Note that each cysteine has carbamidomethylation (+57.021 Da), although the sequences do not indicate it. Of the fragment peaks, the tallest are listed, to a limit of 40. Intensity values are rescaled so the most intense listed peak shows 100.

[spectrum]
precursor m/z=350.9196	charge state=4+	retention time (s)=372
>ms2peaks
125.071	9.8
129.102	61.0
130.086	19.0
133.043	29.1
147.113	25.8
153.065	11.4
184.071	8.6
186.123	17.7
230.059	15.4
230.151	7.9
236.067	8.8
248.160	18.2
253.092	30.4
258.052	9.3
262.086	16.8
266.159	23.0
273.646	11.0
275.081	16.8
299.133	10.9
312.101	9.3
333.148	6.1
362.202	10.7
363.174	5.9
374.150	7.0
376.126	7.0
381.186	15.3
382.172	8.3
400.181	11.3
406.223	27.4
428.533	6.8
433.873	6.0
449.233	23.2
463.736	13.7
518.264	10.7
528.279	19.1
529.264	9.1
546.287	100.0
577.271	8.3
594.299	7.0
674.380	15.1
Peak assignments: y1-18 129.102 | y1-17 130.086 | imm(C(cam)) 133.043 | y1 147.113 | y2-18 230.151 | y2 248.160 | internal-DH 253.092 | b2 262.086 | internal-HK 266.159 | y5^2+ 273.646 | internal-CN 275.081 | internal-PSN 299.133 | y3 362.202 | internal-CNV 374.150 | b3 376.126 | internal-DHK 381.186 | internal-PSNT 400.181 | y7^2+ 406.223 | y11^3+ 433.873 | y4 449.233 | y8^2+ 463.736 | y5-18 528.279 | y5-17 529.264 | y5 546.287 | y6 674.380
Possible sequences: {"TCNVDHKPSNTK": "99%"}
Modified residues: only the fixed ones; Error: -1.5 ppm; Explained intensity: 79%; Bond coverage: 11 of 11; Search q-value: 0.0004; Precursor neutral mass: 1399.649 Da; Peptide ends: one end was not made by the enzyme; Residues the ladder does not order: none

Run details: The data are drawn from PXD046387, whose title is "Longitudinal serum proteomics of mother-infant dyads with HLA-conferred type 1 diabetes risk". The sample comes from Homo sapiens. Sample details: material: cord blood serum; clinical group: HLA-conferred type 1 diabetes risk; time: birth. The proteins had been digested by trypsin. Fragment spectra were generated by HCD and measured on Q Exactive HF.